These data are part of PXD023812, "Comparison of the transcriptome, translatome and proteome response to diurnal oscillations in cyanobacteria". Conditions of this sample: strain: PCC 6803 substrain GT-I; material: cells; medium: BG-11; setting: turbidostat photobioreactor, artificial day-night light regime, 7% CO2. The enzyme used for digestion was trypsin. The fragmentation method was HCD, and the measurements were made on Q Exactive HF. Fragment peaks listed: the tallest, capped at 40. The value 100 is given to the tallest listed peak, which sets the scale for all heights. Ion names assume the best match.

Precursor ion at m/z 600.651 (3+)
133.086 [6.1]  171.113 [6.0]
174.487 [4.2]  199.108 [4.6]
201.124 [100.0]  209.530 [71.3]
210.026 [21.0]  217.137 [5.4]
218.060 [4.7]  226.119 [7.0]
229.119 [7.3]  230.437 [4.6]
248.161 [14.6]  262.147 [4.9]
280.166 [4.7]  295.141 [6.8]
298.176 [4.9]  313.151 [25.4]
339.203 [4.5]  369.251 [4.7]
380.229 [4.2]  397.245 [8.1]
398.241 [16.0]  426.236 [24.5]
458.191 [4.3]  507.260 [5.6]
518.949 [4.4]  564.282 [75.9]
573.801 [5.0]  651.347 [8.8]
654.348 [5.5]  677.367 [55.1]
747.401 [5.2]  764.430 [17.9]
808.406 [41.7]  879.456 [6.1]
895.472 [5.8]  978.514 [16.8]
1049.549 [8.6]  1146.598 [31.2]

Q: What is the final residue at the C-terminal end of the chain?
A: K, that is, lysine.

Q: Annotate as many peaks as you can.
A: 248.161 y2, 507.260 y4, 564.282 y5, 677.367 y6, 808.406 y7, 978.514 y9, 1049.549 y10, 1146.598 y11, 573.801 y11++, 229.119 b2, 654.348 b6, 879.456 b9, 201.124 a2, 298.176 a3, 171.113 internal GL, 199.108 internal PT, 218.060 internal GC[Carbamidomethyl], 226.119 internal PAG, 295.141 internal PTN-H2O, 313.151 internal PTN, 339.203 internal LPAG, 426.236 internal LPTN

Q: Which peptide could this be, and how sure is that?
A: DLPTNLPAGLMLGC[Carbamidomethyl]VTK (prob. 0.99)

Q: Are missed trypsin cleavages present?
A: No.